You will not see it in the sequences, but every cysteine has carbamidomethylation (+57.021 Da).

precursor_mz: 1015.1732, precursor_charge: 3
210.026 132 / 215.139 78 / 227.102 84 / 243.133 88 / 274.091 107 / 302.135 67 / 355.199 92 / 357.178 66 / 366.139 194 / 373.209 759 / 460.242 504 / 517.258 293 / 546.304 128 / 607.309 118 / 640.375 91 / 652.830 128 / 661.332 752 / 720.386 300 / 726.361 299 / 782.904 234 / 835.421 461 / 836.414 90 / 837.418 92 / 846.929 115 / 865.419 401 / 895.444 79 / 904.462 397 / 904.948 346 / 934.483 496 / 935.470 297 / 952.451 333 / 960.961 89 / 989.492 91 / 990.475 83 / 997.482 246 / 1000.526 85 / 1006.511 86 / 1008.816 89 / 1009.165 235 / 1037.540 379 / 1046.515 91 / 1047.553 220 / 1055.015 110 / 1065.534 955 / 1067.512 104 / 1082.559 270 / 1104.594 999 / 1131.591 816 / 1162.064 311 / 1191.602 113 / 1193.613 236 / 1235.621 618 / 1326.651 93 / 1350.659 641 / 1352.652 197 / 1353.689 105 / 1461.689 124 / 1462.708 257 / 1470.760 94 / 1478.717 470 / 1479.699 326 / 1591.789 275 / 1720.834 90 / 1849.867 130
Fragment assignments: 215.139 is int IE-28; 227.102 is int PE; 243.133 is int IE; 355.199 is y3-18; 357.178 is int LQD; 373.209 is y3; 460.242 is y4; 546.304 is b4; 607.309 is y5; 652.830 is b11-18^2; 661.332 is b5; 720.386 is y6; 726.361 is b12^2; 782.904 is b13^2; 835.421 is y7; 837.418 is a7; 846.929 is b14^2; 865.419 is b7; 895.444 is b15-18^2; 904.462 is b15^2; 934.483 is y8; 952.451 is b8; 960.961 is b16-18^2; 989.492 is y17^2; 1009.165 is precursor-17^3; 1037.540 is y18-17^2; 1046.515 is b18-17^2; 1047.553 is y9; 1055.015 is b18^2; 1065.534 is b9; 1104.594 is y10; 1162.064 is b20^2; 1191.602 is y21^2; 1193.613 is b10; 1235.621 is y11; 1326.651 is b23-18^2; 1350.659 is y12; 1461.689 is y13-17; 1478.717 is y13; 1591.789 is y14; 1720.834 is y15; 1849.867 is y16
Suggested sequence: FRIEDGFSLKEQ[Deamidated]LQDMGLVDLFSPEK selected as M+1
ID confidence: 90%
Modifications: deamidation on Q12
Taxon: Homo sapiens
Order taken from the database: F1-E4, G6-F7, P24-K26

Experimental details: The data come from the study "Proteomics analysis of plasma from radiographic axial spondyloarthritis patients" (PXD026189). The sample is from Homo sapiens. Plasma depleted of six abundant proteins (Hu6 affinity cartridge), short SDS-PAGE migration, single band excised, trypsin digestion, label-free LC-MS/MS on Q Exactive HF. Experimental condition: material: depleted plasma; treatment: adalimumab; clinical group: axial spondyloarthritis, non-responder. Proteins were subjected to digestion with trypsin. Note that the instrument was Q Exactive HF.